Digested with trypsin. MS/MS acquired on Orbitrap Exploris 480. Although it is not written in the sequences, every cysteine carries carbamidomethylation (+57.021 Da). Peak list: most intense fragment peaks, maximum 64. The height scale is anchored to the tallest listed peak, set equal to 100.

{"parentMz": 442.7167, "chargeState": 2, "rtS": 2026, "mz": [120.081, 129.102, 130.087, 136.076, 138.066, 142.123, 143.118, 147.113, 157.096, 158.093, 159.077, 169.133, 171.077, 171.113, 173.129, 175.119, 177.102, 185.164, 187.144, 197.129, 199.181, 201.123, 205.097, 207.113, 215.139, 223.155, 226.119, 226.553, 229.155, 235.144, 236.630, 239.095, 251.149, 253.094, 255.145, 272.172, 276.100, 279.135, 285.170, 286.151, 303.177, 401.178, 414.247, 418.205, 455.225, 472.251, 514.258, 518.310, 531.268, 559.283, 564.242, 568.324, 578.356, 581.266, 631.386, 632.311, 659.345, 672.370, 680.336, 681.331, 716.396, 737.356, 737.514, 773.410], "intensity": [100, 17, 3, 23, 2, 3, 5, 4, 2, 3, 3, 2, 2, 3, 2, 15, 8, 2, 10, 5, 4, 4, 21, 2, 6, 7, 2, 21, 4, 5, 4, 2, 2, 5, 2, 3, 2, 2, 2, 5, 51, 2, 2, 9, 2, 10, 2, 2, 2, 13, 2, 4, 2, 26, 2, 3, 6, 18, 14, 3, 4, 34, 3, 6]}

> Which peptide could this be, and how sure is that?
FGVYDQR
Assignment confidence: 99%

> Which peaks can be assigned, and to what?
imm F (120.081), y2 (303.177), y6 (737.356), y4 (581.266), imm Y (136.076), b2 (205.097), internal GV-CO (129.102), y1 (175.119), y5 (680.336), y3 (418.205), a2 (177.102), y1-NH3 (158.093), internal GV (157.096), y3-NH3 (401.178), b5-H2O (564.242)

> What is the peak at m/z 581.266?
m/z 581.266 represents y4, namely the last 4 residues (YDQR), charge 1+.

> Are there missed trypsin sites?
Zero.

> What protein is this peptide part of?
MBL fold metallo-hydrolase (CBS1_00610, A0ABX5QPN6), residues 115 to 121.